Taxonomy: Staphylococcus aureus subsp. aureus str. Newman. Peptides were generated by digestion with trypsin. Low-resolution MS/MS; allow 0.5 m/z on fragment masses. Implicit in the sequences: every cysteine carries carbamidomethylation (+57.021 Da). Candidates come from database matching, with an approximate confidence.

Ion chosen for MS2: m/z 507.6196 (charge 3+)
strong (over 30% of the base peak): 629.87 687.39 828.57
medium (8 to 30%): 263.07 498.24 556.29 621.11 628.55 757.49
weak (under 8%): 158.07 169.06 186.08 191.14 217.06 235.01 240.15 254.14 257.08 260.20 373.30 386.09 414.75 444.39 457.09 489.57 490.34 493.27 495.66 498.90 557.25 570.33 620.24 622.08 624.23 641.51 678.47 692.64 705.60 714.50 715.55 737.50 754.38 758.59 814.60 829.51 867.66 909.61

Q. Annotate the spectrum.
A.
a2 235.01
b2 263.07
y11++ 556.29
y12-H2O++ or y6 621.11
y12++ 629.87
y13-H2O++ 678.47
y13++ 687.39
y7 757.49
y7 isotope 758.59
y8 814.60

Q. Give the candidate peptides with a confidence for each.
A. FDFTPVGK(+8)PANIAK(+8) (confident)

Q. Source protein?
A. Ribonuclease J 1 (rnj1, Q99V09), residues 167 to 180.